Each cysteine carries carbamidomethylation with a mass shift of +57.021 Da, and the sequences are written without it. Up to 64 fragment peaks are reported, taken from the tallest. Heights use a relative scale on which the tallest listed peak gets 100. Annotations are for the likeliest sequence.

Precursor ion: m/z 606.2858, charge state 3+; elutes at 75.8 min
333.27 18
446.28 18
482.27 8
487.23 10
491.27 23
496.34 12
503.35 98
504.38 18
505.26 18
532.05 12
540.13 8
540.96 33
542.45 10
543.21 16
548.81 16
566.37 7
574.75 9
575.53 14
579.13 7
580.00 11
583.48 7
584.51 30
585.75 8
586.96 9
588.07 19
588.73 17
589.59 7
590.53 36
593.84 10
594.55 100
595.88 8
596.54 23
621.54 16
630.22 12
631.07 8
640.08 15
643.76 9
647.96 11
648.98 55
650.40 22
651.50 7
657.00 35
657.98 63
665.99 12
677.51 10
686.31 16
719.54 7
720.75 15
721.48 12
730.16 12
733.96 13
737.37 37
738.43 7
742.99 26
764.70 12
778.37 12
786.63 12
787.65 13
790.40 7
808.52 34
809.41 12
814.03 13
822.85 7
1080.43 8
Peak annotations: -
Proposed peptides: none found

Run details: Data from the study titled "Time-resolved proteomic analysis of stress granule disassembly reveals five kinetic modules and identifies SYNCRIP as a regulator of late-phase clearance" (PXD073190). The sample under study is from Homo sapiens. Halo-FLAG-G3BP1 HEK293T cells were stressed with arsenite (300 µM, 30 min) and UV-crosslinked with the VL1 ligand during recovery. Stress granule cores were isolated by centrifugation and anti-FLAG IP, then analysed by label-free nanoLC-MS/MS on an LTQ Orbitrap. Sample conditions: strain: HEK293T; material: stress granule cores (cells); genotype: Halo-FLAG-G3BP1 expression; treatment: sodium arsenite stress then recovery, VL1 UV crosslinking; dose: 300 µM arsenite, 30 min; extract: anti-FLAG immunoprecipitation of G3BP1-proximal proteins. Proteins were proteolysed with trypsin. The spectra come from LTQ Orbitrap, and fragmentation was by CID. Expect fragment mass errors of up to 0.5 m/z.